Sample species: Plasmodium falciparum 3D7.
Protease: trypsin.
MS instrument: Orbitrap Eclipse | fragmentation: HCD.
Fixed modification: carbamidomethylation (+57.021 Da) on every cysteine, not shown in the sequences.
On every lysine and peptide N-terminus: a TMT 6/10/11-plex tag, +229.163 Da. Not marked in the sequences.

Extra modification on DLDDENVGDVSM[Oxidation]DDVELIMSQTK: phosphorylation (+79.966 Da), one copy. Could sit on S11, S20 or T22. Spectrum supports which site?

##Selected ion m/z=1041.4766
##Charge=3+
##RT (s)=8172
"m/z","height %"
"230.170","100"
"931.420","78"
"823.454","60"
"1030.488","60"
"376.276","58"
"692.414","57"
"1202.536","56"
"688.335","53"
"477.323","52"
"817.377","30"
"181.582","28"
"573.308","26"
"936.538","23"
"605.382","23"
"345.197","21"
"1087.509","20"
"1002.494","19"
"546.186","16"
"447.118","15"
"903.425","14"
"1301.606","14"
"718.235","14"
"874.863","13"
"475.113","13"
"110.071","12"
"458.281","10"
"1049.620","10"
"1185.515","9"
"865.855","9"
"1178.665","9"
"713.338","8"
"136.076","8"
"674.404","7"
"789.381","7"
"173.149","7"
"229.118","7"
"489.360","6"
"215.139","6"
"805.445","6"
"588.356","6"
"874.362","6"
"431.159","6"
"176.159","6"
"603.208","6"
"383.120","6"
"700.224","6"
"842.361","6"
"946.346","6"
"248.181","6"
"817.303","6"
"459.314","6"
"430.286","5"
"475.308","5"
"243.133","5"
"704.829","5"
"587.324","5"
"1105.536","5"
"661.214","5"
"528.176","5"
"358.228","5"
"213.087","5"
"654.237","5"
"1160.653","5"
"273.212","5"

Supporting ion data: y4+ at 692.414, y5+ at 823.454 and y6+ at 936.538. Fit: S11, not S20. The ions y2+ at 477.323, y4+ at 692.414 and y5+ at 823.454 fit S11 and not T22. The modification is located at S11, i.e. DLDDENVGDVS[Phospho]M[Oxidation]DDVELIMSQTK.

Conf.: 0.99
What each peak is:
230.170	cleaved tag
931.420	b6+
823.454	y5+
1030.488	b7+
376.276	y1+
692.414	y4+
1202.536	b9+
688.335	b4+
477.323	y2+
817.377	b5+
573.308	b3+
936.538	y6+
605.382	y3+
345.197	b1+
1087.509	b8+
1002.494	a7+
903.425	a6+
1301.606	b10+
458.281	b2+
1049.620	y7+
1185.515	b9-NH3+
1178.665	y8+
674.404	y4-H2O+
789.381	a5+
229.118	internal LD
215.139	internal EL-CO
805.445	y5-H2O+
588.356	y3-NH3+
459.314	y2-H2O+
430.286	a2+
243.133	internal EL
1160.653	y8-H2O+